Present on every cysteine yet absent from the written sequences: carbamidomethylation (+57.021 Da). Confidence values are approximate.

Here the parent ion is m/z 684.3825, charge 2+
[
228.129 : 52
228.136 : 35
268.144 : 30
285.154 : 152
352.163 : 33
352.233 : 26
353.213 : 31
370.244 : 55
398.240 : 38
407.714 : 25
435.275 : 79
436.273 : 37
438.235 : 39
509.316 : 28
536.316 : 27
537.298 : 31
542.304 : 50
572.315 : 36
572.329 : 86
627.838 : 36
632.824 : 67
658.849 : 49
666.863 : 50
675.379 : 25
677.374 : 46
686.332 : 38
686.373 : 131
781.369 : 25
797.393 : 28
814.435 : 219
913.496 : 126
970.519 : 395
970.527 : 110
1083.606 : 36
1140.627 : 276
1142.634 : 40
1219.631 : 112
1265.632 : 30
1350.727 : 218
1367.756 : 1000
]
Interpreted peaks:
435.275 y3
572.329 y4
686.373 y5
814.435 y6
407.714 y6(2+)
913.496 y7
970.519 y8
1083.606 y9
542.304 y9(2+)
1140.627 y10
627.838 y11(2+)
228.136 b2
285.154 b3
398.240 b4
797.393 y6-NH3
438.235 b5-NH3
536.316 b6-H2O
537.298 b6-NH3
370.244 a4
675.379 prec-H2O(2+)
1367.756 prec
Proposed peptides: {"LNGIGVQNHFIR": "99%"}
Mods: none | Formula: C61H98N20O16 | Calculated mass: 1366.7470 Da | Precursor mass error: +2.5 ppm | Share of listed intensity explained: 73% | Bonds covered: 9 of 11 | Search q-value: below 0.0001 | Source protein: Phosphoribosylaminoimidazole-succinocarboxamide synthase 1 (purC1, Q9A5F9) | Organism: Caulobacter vibrioides

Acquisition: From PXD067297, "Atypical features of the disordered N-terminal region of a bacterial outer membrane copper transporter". Sampled organism(s): Caulobacter vibrioides NA1000. Sample details: strain: NA1000; medium: PYE. Proteolytic enzyme: trypsin. Mass spectrometer: timsTOF Pro.